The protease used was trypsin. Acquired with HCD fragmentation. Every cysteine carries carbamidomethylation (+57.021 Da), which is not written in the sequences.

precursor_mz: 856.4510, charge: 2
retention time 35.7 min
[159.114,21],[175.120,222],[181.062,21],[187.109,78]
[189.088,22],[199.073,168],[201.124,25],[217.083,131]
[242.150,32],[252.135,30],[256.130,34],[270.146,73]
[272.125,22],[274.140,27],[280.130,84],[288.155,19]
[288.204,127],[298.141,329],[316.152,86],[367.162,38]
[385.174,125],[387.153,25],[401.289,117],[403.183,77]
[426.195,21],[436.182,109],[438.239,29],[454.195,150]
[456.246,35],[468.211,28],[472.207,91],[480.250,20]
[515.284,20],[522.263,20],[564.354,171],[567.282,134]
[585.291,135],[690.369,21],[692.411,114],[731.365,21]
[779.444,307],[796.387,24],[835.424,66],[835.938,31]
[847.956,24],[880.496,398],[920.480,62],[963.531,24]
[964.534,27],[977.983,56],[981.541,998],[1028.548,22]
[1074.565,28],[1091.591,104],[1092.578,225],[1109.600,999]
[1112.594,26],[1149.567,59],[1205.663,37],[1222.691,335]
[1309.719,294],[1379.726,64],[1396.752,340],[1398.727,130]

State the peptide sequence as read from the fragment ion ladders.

Given a precursor m/z of 856.4510 and a charge of 2+, the neutral mass equals 1710.887 Da.

y series, reading in from the C-terminus, initial value water plus a proton (19.018):
y1 175.120: +156.102 = R
y2 288.204: +113.084 = L/I
y3 401.289: +113.085 = L/I
y4 564.354: +163.065 = Y
y5 692.411: +128.057 = Q
y6 779.444: +87.033 = S
y7 880.496: +101.052 = T
y8 981.541: +101.045 = T
y9 1109.600: +128.059 = Q
y10 1222.691: +113.091 = L/I
y11 1309.719: +87.028 = S
y12 1396.752: +87.033 = S
Delta (MH+ - last y): 315.14 = an open gap

The b series goes from the N-terminus, and its starting value is a proton (1.007):
b2 217.083: +216.076 = possibly D + T, or E + S
b3 316.152: +99.069 = V
b4 403.183: +87.031 = S
b? 731.365: +328.182 = an open gap

These singly charged ions give only part of the sequence: [gap 216.076]VSSLQTTSQYLLR. L is written for L/I.

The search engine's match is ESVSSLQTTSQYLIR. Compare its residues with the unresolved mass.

Gap 216.076 -> ES (216.075)
Total: 1710.879 Da calculated, 1710.887 Da from the precursor.

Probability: 0.99
Fragment annotation:
159.11 → int(SV-CO)
175.12 → y1
187.11 → int(SV)
189.09 → a2
199.07 → b2-H2O
201.12 → int(SL)
217.08 → b2
242.15 → int(LQ)
256.13 → int(SVS-H2O)
274.14 → int(SVS)
288.16 → a3
288.20 → y2
298.14 → b3-H2O
316.15 → b3
385.17 → b4-H2O
401.29 → y3
403.18 → b4
472.21 → b5-H2O
564.35 → y4
585.29 → b6-H2O
690.37 → y12-NH3²⁺
692.41 → y5
731.37 → b7
779.44 → y6
880.50 → y7
963.53 → y8-H2O
964.53 → y8-H2O isotope
981.54 → y8
1091.59 → y9-H2O
1092.58 → y9-NH3
1109.60 → y9
1205.66 → y10-NH3
1222.69 → y10
1309.72 → y11
1379.73 → y12-NH3
1396.75 → y12